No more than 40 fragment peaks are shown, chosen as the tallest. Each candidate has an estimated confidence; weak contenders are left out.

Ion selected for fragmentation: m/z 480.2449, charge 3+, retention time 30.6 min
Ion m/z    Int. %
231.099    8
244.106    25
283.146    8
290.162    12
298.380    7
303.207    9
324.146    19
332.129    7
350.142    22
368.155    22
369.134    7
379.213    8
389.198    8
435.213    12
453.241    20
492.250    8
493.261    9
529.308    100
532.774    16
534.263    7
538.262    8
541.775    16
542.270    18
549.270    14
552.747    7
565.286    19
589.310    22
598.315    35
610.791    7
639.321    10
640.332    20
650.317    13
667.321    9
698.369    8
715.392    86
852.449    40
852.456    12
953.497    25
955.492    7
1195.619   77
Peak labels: 231.099 is internal ET, 244.106 is b2, 324.146 is internal HW, 368.155 is internal ETH, 529.308 is y4, 532.774 is y8-H2O²⁺, 541.775 is y8²⁺, 589.310 is y9-H2O²⁺, 598.315 is y9²⁺, 698.369 is y5-NH3, 715.392 is y5, 852.449 is y6, 953.497 is y7, 1195.619 is y9
Possible identities: {"GWIETHWPEKR": "near certain"}
PTMs: none
Theoretical neutral mass: 1437.7153 Da
Mass error: -1.7 ppm
Share of listed intensity explained: 64%
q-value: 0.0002
From protein: Metal-dependent hydrolase (CCNA_00695, A0A0H3C7L1)
Position in protein: 129-139
Species: Caulobacter vibrioides
Neutral mass: 1437.713 Da
Stretches of unproven order: G1-W2, P8-R11

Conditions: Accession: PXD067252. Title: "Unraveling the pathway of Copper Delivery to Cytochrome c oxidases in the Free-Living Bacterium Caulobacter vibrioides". Sample source (organism): Caulobacter vibrioides NA1000. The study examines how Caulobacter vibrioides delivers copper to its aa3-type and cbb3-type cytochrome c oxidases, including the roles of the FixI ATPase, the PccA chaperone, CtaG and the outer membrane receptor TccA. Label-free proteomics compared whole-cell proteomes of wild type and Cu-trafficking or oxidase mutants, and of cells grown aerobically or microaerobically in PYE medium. The protease here was trypsin. Instrument: timsTOF Pro.